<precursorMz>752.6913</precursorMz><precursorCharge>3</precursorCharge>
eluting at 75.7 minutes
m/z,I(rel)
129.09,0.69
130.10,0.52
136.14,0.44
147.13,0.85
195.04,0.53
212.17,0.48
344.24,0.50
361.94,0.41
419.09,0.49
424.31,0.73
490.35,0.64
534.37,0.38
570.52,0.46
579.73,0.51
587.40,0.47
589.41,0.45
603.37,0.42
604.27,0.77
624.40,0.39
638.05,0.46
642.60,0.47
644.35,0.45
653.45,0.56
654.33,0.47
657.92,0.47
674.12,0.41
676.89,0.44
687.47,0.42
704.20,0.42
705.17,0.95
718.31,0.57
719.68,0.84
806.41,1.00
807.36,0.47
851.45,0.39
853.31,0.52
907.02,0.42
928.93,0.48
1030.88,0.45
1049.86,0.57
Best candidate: KTAGLLS[Phospho]PTEENETTNAGQSK - favoured, 70% / KT[Phospho]AGLLSPTEENETTNAGQSK - outside chance, 25%
These differ only in where the modification sits.
Protein's organism: Saccharomyces cerevisiae
Marked peaks (top candidate): 129.09 = y1-H2O, 147.13 = y1, 419.09 = y4, 490.35 = y5, 604.27 = y6, 653.45 = b7-H3PO4, 676.89 = b13-H3PO4++, 705.17 = y7 or y13++, 806.41 = y8, 807.36 = y8 M+1, 851.45 = b9-H3PO4

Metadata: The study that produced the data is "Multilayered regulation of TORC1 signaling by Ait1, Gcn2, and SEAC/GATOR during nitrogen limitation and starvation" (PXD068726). Taxonomy: Saccharomyces cerevisiae. Proteins were digested with trypsin. Analysis was carried out on Orbitrap Fusion Lumos. Fragment tolerance: 0.5 m/z.